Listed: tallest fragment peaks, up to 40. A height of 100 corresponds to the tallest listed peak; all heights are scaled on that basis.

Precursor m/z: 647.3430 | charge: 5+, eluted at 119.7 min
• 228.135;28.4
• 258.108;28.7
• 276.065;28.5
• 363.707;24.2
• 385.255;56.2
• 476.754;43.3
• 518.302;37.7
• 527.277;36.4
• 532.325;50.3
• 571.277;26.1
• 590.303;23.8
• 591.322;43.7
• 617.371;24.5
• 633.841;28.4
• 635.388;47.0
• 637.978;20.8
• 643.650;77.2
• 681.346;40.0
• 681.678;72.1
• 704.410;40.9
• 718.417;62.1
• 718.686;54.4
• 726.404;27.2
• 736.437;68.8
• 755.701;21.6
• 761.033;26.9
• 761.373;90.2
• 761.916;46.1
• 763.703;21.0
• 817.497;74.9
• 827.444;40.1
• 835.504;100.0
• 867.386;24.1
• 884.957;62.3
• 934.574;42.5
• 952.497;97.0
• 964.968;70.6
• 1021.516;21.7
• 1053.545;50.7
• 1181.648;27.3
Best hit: VTLAHLTVVQELC[Carbamidomethyl]DMDLLKTPEH[Carbamidomethyl]FPIR (90%)
Chemical formula: C144H234N38O42S2
Theoretical neutral mass: 3231.6784 Da
Explained intensity: 77%
Backbone bonds with an ion: 16 of 26
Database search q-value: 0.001
Protein: Vitellogenin (NEMVEDRAFT_v1g205229, A7S177)
Protein positions: 487-513
Taxon: Nematostella vectensis
Residues whose order the peaks leave open: V1-L6, Q10-E11, P21-E22, P25-R27
Ions assigned:
  228.135 VQ internal
  258.108 QE internal
  276.065 C[Carbamidomethyl]D internal
  363.707 y5++
  385.255 y3
  476.754 y7++
  527.277 y8++
  532.325 y4
  590.303 y14+++
  591.322 y9++
  617.371 b6-H2O
  635.388 b6
  643.650 y15+++
  681.346 y16+++
  681.678 y16+++ M+1
  704.410 y11++
  726.404 y5
  736.437 b7
  761.916 y12++
  817.497 b8-H2O
  827.444 y13++
  835.504 b8
  884.957 y14++
  934.574 b9
  952.497 y7
  964.968 y15++
  1021.516 y16++
  1053.545 y8
  1181.648 y9

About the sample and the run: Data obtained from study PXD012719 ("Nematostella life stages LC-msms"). Taxon: Nematostella vectensis. Peptides were generated by digestion with trypsin. Acquired on Q Exactive with HCD.